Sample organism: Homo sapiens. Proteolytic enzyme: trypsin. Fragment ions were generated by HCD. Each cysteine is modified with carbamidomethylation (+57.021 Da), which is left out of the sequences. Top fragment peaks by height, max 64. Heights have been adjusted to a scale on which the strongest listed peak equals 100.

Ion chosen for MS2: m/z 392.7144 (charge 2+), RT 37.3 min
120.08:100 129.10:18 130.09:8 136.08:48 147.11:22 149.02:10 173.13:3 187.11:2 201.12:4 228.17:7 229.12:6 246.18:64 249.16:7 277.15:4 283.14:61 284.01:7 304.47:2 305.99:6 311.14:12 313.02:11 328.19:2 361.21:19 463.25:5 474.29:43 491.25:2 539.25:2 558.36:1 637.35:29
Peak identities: 120.08 imm. F | 129.10 y1-18 | 130.09 y1-17 | 136.08 imm. Y | 147.11 y1 | 201.12 internal ID-28 | 228.17 y2-18 | 229.12 internal ID | 246.18 y2 | 249.16 internal YI-28 | 277.15 internal YI | 283.14 a2 | 311.14 b2 | 328.19 internal IDV | 361.21 y3 | 474.29 y4 | 491.25 internal YIDV | 539.25 b4 | 637.35 y5
Sequences that fit:
  FYIDVK, probability 0.75
  FYLDVK, probability 0.25
Precursor neutral mass: 783.414 Da